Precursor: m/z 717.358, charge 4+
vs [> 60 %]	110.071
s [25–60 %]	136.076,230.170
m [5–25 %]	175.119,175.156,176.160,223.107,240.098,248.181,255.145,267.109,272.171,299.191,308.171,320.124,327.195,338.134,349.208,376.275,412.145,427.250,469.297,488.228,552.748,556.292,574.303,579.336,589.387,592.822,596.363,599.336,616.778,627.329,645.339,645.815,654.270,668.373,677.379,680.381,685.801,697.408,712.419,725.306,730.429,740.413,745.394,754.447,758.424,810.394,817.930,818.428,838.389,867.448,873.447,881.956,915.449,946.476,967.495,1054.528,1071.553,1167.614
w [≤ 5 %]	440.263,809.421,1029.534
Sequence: (+229.16)-S(+79.97)QEALHEQSSYILSSAETPARPR (prob. 90%)
Mods: a TMT 6/10/11-plex tag on the N-terminus and phosphorylation on S1 | Formula: C116[13C]4H194N34[15N]O44P | Theoretical neutral mass: 2865.3861 Da | Bond coverage: 12 of 22 | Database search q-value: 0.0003 | Source protein: Ubiquitin carboxyl-terminal hydrolase 40 (USP40, Q9NVE5) | Position in protein: 1199-1221 | Neutral mass: 2865.403 Da | Stretches of unproven order: S1-E3, S9-I12, S14-E17, P19-R21
Labelled peaks:
  110.071 imm(H)
  136.076 imm(Y)
  175.119 y1
  230.170 intact tag
  255.145 y2-NH3
  267.109 internal-HE
  272.171 y2
  320.124 internal-SSY-H2O
  338.134 internal-SSY
  349.208 y6 2+
  427.250 b2-H3PO4
  488.228 b6 2+
  552.748 b7 2+
  556.292 b3-H3PO4
  579.336 y5-NH3
  592.822 y11 2+
  596.363 y5
  616.778 b8 2+
  627.329 b4-H3PO4
  654.270 b3
  680.381 y6-NH3
  697.408 y6
  725.306 b4
  740.413 b5-H3PO4
  809.421 y7-NH3
  810.394 a5
  817.930 y15 2+
  818.428 y15 2+ 13C
  838.389 b5
  873.447 y16-NH3 2+
  881.956 y16 2+
  946.476 y17 2+
  967.495 y9-NH3
  1054.528 y10-NH3
  1071.553 y10
  1167.614 y11-NH3

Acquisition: Origin (species): Homo sapiens. The sample: strain: KKU-100; material: biliary tract cancer cells; extract: IMAC phosphopeptide enrichment. The sample was digested using trypsin. What were the spectra measured on? Q Exactive.